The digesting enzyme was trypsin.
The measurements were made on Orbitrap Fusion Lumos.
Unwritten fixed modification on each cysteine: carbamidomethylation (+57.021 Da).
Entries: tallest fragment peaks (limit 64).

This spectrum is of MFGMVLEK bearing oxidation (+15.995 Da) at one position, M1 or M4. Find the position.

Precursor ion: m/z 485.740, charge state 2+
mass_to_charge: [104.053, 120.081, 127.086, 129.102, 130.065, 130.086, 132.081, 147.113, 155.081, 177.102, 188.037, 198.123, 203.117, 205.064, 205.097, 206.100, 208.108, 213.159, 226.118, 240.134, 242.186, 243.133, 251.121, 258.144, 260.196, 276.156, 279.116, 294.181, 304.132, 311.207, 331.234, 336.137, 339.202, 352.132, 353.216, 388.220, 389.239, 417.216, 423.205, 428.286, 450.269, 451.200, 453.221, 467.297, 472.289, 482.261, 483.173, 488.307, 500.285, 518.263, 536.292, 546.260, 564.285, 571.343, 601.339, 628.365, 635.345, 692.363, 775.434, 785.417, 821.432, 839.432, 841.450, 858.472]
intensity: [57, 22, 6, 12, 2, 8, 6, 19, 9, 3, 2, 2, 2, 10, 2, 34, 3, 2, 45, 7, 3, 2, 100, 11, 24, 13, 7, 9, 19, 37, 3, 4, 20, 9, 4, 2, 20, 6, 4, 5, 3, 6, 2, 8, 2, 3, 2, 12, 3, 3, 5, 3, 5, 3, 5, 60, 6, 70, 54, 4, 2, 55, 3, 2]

What is seen for b2+ at 279.116, y6+ at 692.363 and y7+ at 839.432 fits M4 and does not fit M1. The modified site is M4, giving MFGM[Oxidation]VLEK.

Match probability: 99%
Annotated peaks: a2+ = 251.121, y6+ = 692.363, y6-CH4SO+ = 628.365, immonium M = 104.053, y7+ = 839.432, y7-CH4SO+ = 775.434, immonium F = 120.081, y3+ = 389.239, GM[Oxidation]V internal = 304.132, y1+ = 147.113, y2+ = 276.156, y1-H2O+ = 129.102, y4+ = 488.307, y2-H2O+ = 258.144, GM[Oxidation] internal = 205.064, FGM[Oxidation] internal = 352.132, y1-NH3+ = 130.086, b2+ = 279.116, FGM[Oxidation]V internal = 451.200, GM[Oxidation]VL internal = 417.216, y5+ = 635.345, b3+ = 336.137, FG-CO internal = 177.102, y5-CH4SO+ = 571.343, VL internal = 213.159, FG internal = 205.097, LE internal = 243.133, b4+ = 483.173